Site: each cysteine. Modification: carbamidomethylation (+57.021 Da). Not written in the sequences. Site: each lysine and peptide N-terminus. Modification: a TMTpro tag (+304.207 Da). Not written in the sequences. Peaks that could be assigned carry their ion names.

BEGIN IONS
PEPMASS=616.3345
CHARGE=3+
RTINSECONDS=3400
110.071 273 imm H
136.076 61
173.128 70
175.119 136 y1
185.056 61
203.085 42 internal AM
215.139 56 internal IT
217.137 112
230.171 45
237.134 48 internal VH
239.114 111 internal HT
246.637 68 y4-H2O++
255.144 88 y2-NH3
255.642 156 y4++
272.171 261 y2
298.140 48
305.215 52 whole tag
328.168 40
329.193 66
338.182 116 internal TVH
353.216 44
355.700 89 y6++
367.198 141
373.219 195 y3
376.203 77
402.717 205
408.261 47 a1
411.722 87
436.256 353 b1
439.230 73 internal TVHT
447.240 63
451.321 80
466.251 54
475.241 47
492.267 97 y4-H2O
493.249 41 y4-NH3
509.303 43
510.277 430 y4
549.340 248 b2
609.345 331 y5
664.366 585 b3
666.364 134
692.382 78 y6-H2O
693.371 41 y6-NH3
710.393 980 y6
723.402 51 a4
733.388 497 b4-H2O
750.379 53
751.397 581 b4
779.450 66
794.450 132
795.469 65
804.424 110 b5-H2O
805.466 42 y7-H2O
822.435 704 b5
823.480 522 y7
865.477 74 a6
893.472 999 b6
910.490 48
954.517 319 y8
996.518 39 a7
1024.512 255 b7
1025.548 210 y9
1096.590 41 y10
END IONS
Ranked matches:
  MLDSAAMITVHTPR (0.99)
Formula: C73[13C]7H136N20[15N]2O23S2
Calculated mass: 1845.9766 Da
Explained intensity: 84%
From protein: Ubiquitin-like domain-containing CTD phosphatase 1 (UBLCP1, Q8WVY7)
Species: Homo sapiens
Observed mass: 1845.982 Da
Termini: one end was not made by the enzyme
Order not fixed by the main ion series: none

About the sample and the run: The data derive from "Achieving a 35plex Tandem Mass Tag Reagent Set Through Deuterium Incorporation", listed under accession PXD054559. Sample: Homo sapiens. The sample: material: cells. enzyme=trypsin. Tandem mass spectra were obtained by HCD.